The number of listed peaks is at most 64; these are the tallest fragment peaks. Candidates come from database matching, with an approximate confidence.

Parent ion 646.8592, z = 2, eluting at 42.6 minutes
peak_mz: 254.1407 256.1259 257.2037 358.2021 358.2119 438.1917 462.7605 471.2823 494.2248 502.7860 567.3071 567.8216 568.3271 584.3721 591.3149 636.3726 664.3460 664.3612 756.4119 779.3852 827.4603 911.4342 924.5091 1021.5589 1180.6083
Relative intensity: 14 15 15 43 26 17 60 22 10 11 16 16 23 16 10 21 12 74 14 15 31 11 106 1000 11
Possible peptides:
  ASLPPAGDILPNK 99%
Modifications: none; Chemical formula: C58H97N15O18; Precursor mass error: -7.5 ppm; Cleavages seen: 8 of 12; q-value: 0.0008; Observed mass: 1291.704 Da
Peak labels: 358.2119 = y3; 438.1917 = internal PPAGD; 462.7605 = y9++; 471.2823 = y4; 567.3071 = internal PAGDIL; 567.8216 = y11++; 584.3721 = y5; 756.4119 = y7; 827.4603 = y8; 924.5091 = y9; 1021.5589 = y10

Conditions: Enzymatic digestion was performed using trypsin.